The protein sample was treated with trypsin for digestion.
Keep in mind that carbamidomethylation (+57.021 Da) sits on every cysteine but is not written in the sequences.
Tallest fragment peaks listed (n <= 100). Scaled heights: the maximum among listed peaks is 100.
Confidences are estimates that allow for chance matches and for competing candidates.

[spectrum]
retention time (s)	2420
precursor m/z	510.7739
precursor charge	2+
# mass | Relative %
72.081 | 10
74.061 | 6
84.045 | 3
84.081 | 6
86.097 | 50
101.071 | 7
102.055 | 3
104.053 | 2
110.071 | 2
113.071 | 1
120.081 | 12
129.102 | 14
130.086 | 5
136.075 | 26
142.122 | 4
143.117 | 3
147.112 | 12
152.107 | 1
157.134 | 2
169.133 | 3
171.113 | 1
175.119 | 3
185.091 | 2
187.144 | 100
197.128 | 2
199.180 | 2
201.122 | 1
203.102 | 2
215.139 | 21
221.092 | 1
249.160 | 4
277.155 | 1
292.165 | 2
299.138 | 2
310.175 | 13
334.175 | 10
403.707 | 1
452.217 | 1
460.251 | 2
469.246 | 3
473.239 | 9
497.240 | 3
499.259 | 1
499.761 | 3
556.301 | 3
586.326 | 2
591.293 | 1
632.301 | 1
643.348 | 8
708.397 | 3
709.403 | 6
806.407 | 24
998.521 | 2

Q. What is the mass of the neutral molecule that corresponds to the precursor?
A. Neutral mass: 1019.533 Da; formula: (m/z − 1.00728) × 2.

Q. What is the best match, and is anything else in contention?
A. TLYGIYYK
Posterior probability: 99%

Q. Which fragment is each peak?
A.
* 74.061 = a1
* 84.081 = Imm-K-NH3
* 86.097 = Imm-L/I
* 129.102 = y1-H2O
* 130.086 = y1-NH3
* 136.075 = Imm-Y
* 143.117 = int GI-CO
* 147.112 = y1
* 171.113 = int GI
* 187.144 = a2
* 197.128 = b2-H2O
* 215.139 = b2
* 221.092 = int YG
* 249.160 = int LY-CO
* 277.155 = int LY
* 292.165 = y2-H2O
* 310.175 = y2
* 334.175 = int LYG
* 403.707 = y6^2
* 460.251 = y7^2
* 473.239 = y3
* 497.240 = int YGIY
* 586.326 = y4
* 643.348 = y5
* 806.407 = y6